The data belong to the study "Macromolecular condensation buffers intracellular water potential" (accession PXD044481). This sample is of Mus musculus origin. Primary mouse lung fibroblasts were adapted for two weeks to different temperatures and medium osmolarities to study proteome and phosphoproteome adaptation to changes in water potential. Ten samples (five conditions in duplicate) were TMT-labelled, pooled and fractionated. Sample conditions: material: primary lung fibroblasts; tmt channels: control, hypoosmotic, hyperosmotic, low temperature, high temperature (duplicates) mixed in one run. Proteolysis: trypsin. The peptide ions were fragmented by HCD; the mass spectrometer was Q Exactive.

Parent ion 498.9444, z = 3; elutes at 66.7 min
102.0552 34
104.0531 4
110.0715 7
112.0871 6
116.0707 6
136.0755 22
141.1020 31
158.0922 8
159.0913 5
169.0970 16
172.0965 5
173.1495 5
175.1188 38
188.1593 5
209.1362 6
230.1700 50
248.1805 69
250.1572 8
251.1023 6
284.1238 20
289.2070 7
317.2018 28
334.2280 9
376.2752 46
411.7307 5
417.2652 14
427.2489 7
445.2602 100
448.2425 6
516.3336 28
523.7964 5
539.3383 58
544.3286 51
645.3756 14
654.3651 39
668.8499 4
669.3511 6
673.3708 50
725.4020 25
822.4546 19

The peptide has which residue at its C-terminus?
The residue is lysine (K).

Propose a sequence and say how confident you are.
{"(tmt)-SQVEPADYK(tmt)": 0.99}

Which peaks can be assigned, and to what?
  376.2752 y1 +K(tmt)
  539.3383 y2 +Y
  654.3651 y3 +D
  725.4020 y4 +A
  822.4546 y5 +P
  411.7307 y5²⁺
  317.2018 b1 +(tmt)-S
  445.2602 b2 +Q
  544.3286 b3 +V
  673.3708 b4 +E
  427.2489 b2-H2O
  289.2070 a1
  417.2652 a2
  516.3336 a3
  645.3756 a4
  141.1020 internal PA-CO
  169.0970 internal PA
  284.1238 internal PAD
  102.0552 immonium E
  136.0755 immonium Y
  230.1700 cleaved tag

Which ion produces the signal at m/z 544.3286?
Identity of m/z 544.3286: b3 - the first 3 residues (SQV), charge 1+.

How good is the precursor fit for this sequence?
Using the theoretical m/z of 498.9450, one obtains an error of -1.2 ppm.

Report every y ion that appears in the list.
y1, y2, y3, y4 and y5.